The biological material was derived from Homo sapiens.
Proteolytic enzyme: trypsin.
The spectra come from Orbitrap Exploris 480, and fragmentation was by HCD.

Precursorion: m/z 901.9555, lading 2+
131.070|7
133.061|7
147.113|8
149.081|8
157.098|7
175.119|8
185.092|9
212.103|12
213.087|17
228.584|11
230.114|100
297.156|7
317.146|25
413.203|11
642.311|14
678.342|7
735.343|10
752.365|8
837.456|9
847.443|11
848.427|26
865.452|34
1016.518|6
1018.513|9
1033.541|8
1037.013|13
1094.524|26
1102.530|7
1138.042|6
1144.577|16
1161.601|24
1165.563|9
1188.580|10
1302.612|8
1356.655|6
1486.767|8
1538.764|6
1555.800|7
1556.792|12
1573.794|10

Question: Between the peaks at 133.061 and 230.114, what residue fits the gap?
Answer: Delta = 97.053; match: proline (P) (residue mass 97.053).

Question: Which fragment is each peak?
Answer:
- y1 +N, 133.061
- y2 +P, 230.114
- y3 +S, 317.146
- y6 +PDI, 642.311
- b7, 752.365
- b8 +L, 865.452
- b10 +PA, 1033.541
- b11 +Q, 1161.601
- b14 +PDI, 1486.767
- b15 +S, 1573.794
- y2-H2O, 212.103
- y2-NH3, 213.087
- y4-NH3, 413.203
- b7-NH3, 735.343
- b8-H2O, 847.443
- b8-NH3, 848.427
- b10-NH3, 1016.518
- b11-NH3, 1144.577
- b13-NH3, 1356.655
- b13-H2O 2+, 678.342
- b15-H2O, 1555.800
- a8, 837.456
- internal-SP-CO, 157.098
- internal-SP, 185.092
- internal-PAQ, 297.156
- b15-H2O 13C, 1556.792

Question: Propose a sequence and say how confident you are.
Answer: QSLAQSHLPAQPDISPN [near certain, 99%]

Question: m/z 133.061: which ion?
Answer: The signal at m/z 133.061 is annotated y1: the last residue (N), charge 1+.

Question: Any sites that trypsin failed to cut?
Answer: No site was missed.

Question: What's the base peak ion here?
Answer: You are looking at y2 at m/z 230.114, which corresponds to the last 2 residues (PN), charge 1+.

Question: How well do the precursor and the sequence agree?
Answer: That is an error of +0.3 ppm, since the calculated m/z is 901.9552.